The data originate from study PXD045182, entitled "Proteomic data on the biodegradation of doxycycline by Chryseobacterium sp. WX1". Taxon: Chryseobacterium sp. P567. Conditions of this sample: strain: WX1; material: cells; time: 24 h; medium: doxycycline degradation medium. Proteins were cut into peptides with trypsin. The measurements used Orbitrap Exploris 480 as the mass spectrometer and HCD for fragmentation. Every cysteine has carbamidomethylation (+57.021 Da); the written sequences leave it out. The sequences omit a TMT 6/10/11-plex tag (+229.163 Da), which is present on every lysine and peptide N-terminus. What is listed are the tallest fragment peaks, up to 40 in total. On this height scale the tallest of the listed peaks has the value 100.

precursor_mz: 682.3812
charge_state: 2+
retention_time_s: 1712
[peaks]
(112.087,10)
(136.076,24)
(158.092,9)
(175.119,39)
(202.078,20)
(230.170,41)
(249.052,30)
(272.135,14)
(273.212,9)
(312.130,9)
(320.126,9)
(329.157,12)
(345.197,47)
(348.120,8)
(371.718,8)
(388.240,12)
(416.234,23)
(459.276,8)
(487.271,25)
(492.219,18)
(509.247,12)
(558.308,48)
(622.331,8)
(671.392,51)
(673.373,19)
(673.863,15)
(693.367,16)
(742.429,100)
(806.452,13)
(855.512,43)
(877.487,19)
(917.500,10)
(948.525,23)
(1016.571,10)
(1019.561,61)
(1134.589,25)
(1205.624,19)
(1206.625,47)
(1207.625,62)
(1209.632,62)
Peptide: DAAALAIYGNR (prob. 0.99)
Elemental formula: C57[13C]4H99N16[15N]O18 | Monoisotopic mass: 1362.7459 Da | Mass error: +1.5 ppm | Explained intensity: 68% | Backbone bonds with an ion: 8 of 10
Interpreted peaks:
742.429: b6
1019.561: y10
671.392: b5
558.308: b4
345.197: b1
855.512: b7
230.170: intact tag
175.119: y1
487.271: b3
136.076: immonium Y
948.525: y9
416.234: b2
877.487: y8
673.373: parent-H2O(2+)
492.219: y4-NH3
693.367: y6
673.863: parent-NH3(2+)
272.135: y2-NH3
806.452: y7
329.157: y3-NH3
509.247: y4
388.240: a2
112.087: immonium R-NH3
158.092: y1-NH3
622.331: y5
459.276: a3